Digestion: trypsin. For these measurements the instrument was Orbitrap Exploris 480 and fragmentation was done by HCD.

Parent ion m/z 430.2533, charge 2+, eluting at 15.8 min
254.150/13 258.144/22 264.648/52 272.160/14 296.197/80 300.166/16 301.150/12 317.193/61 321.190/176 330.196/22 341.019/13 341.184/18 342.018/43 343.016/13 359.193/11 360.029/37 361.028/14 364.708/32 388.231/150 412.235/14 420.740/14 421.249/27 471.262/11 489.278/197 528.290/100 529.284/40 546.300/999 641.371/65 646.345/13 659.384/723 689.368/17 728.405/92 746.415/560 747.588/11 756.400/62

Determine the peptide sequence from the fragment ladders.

A precursor at m/z 430.2533 with charge 2+ means a neutral mass of 858.492 Da.

The y ladder begins at 19.018 (water plus a proton) and is read from the C-terminus:
y? 317.193: +298.175 = an unread stretch
y? 388.231: +71.038 = A
y? 489.278: +101.047 = T
y? 546.300: +57.022 = G
y? 659.384: +113.084 = L/I
y? 746.415: +87.031 = S
From the final y ion to the full peptide (MH+): 113.08 = L/I

So far the sequence reads LSLGTA[gap 298.175], with masses in place of the unread parts. Any L could be I.

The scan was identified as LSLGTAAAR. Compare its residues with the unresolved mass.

AAR weighs 298.175, for the gap of 298.175.
The whole peptide comes to 858.492 Da, against 858.492 measured.

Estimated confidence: very high
Peak labels: 254.150 -> int. LGT-H2O, 258.144 -> int. SLG, 264.648 -> y6-H2O++, 272.160 -> int. LGT, 296.197 -> b3-H2O, 300.166 -> y3-NH3, 301.150 -> int. GTAA, 317.193 -> y3, 321.190 -> y7-H2O++, 330.196 -> y7++, 359.193 -> int. SLGT, 364.708 -> y8-H2O++, 388.231 -> y4, 421.249 -> precursor-H2O++, 489.278 -> y5, 528.290 -> y6-H2O, 546.300 -> y6, 641.371 -> y7-H2O, 659.384 -> y7, 728.405 -> y8-H2O, 746.415 -> y8